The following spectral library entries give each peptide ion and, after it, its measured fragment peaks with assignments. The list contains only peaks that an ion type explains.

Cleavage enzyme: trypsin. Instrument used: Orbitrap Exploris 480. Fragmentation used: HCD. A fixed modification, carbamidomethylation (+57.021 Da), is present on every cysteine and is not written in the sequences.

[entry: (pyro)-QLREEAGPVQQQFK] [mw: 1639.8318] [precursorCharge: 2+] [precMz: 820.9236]
ProductMz rel_int   assignment
120.081   310       Imm-F
129.102   544       y1-H2O
130.086   233       y1-NH3
147.113   466       y1
228.134   155       int VQ
257.125   249       int QQ
276.173   98        y2-H2O
294.181   544       y2
381.224   78        b3
385.182   64        int QQQ
404.231   142       y3-H2O
405.214   210       y3-NH3
422.240   182       y3
432.714   216       b8 2+
482.249   119       b9 2+
510.263   77        b4
533.270   206       y4-NH3
550.300   145       y4
610.307   95        b11 2+
639.311   228       b5
661.331   135       y5-NH3
674.337   156       b12 2+
678.356   165       y5
710.346   279       b6
767.370   577       b7
812.410   443       precursor-NH3 2+
874.481   86        y7
931.503   148       y8
935.494   454       a9
963.489   999       b9
1002.538  106       y9
1063.552  208       a10
1091.548  786       b10
1191.610  236       a11
1219.607  515       b11
1319.667  231       a12
1347.665  449       b12
1466.739  143       a13
1494.735  198       b13
Estimated confidence: near certain

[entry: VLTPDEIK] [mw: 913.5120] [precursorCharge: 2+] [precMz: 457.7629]
ProductMz rel_int   assignment
129.102   250       y1-H2O
130.086   74        y1-NH3
147.113   195       y1
171.113   46        int TP-CO
185.165   999       a2
187.145   39        int LT-CO
199.108   41        int TP
213.087   82        int PD
213.160   451       b2
215.140   79        int LT
245.076   31        int DE
260.197   152       y2
301.163   104       y5 2+
314.135   56        int TPD
314.210   36        b3
342.129   237       int PDE
342.683   37        y6-H2O 2+
371.230   60        y3-H2O
389.241   76        y3
399.222   49        y7-H2O 2+
427.223   31        int LTPD
443.178   166       int TPDE
455.215   60        int PDEI
504.268   76        y4
601.320   456       y5
684.358   41        y6-H2O
702.367   427       y6
797.443   66        y7-H2O
815.453   60        y7
Estimated confidence: near certain

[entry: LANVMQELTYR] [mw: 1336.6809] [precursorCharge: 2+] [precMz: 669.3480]
ProductMz rel_int   assignment
136.076   68        Imm-Y
157.134   215       a2
175.119   127       y1
185.129   272       b2
186.124   296       int NV-CO
214.118   108       int NV
258.110   20        int QE
260.106   34        int MQ
271.178   15        a3
285.156   70        int ANV
299.171   433       b3
321.158   20        y2-NH3
338.182   58        y2
345.159   18        int NVM
370.245   129       a4
389.149   20        int MQE
398.241   82        b4
439.231   100       y3
529.283   17        b5
552.315   149       y4
663.349   19        y5-H2O
681.357   210       y5
791.402   39        y6-H2O
792.393   72        y6-NH3
809.416   488       y6
923.429   49        y7-NH3
940.456   999       y7
1039.524  243       y8
1136.550  31        y9-NH3
1153.566  278       y9
1207.588  26        y10-NH3
1224.600  131       y10
Estimated confidence: near certain

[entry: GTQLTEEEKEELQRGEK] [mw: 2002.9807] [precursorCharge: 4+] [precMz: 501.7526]
ProductMz rel_int   assignment
129.102   999       y1-H2O
130.086   159       y1-NH3
131.081   526       a2
141.066   425       b2-H2O
147.113   249       y1
159.077   335       b2
203.102   187       int TE-CO
231.097   209       int TE
269.124   175       b3-H2O
485.750   69        y8-H2O 2+
494.756   135       y8 2+
497.500   132       precursor-NH3 4+
535.597   361       y13 3+
558.804   185       y9 2+
573.289   84        y14 3+
614.317   103       y10-H2O 2+
617.338   120       y5
623.325   217       y10 2+
678.841   179       y11-H2O 2+
687.847   389       y11 2+
743.363   185       y12-H2O 2+
752.369   413       y12 2+
793.888   78        y13-H2O 2+
794.386   91        y13-NH3 2+
802.892   606       y13 2+
859.457   189       y7
988.504   210       y8
Estimated confidence: near certain

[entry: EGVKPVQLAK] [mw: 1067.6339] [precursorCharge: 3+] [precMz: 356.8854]
ProductMz rel_int   assignment
129.102   999       y1-H2O
130.086   178       y1-NH3
147.113   367       y1
169.061   48        b2-H2O
200.140   48        y2-H2O
201.123   42        y2-NH3
218.150   258       y2
313.188   22        int QLA
319.699   34        y6-NH3 2+
325.184   48        int PVQ
328.209   28        y6 2+
331.234   164       y3
383.746   57        y7-NH3 2+
392.258   42        y7 2+
396.224   83        b4-H2O
441.279   35        y4-H2O
442.266   171       y4-NH3
453.284   22        int KPVQ
459.291   60        y4
470.309   323       y9 2+
493.277   215       b5-H2O
592.346   168       b6-H2O
638.386   60        y6-NH3
655.414   103       y6
Estimated confidence: near certain